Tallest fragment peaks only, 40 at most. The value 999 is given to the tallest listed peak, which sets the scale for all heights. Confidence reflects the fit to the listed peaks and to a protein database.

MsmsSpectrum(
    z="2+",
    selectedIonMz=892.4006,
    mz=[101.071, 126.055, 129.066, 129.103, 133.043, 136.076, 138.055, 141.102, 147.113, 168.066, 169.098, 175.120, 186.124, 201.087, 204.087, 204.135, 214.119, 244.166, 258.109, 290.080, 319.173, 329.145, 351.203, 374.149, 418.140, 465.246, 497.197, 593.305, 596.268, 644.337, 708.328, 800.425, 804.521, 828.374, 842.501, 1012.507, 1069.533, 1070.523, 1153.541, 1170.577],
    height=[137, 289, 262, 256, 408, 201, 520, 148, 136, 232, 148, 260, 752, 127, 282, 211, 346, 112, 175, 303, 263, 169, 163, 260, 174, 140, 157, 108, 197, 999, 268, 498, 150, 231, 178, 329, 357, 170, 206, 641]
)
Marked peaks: imm. Q = 101.071; y1-H2O = 129.103; imm. C(cam) = 133.043; y1 = 147.113; a2 = 186.124; y2 = 204.135; b2 = 214.119; y3 = 351.203; b3 = 374.149; internal C[Carbamidomethyl]EQ = 418.140; y4 = 465.246; y5 = 593.305; y6 = 708.328; y11 = 1153.541
Candidate sequences:
* NVC[Carbamidomethyl]EQGTSTVDQNFGK (high, 99%)
Modifications: carbamidomethylation on C3
Chemical formula: C72H114N22O29S
Calculated mass: 1782.7843 Da
Mass error: +1.3 ppm
Explained intensity: 33%
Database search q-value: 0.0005
Protein match: TP53-binding protein 1 (TP53BP1, Q12888)
Residues: 1176-1191
Measured neutral mass: 1782.787 Da
Residues the ladder does not order: N1-V2, E4-Q5, G6-V10

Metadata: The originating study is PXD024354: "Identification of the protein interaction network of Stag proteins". The sample was sourced from Homo sapiens. The study maps chromatin-bound STAG1 (SA1) interaction partners in HCT116 cells with and without acute auxin-induced RAD21 (cohesin) degradation. SA1 immunoprecipitations from untreated, auxin-treated, control siRNA and SA1 siRNA cells, plus IgG mock pulldowns, were compared by label-free quantification in three biological replicates. Recorded for this sample: strain: HCT116 RAD21-mAID-mClover OsTIR1; material: chromatin-bound protein immunoprecipitate. Digestion was done with trypsin. The measurements were made on Q Exactive. Multiply charged fragments may be listed at their singly charged m/z, since the data were charge-deconvoluted.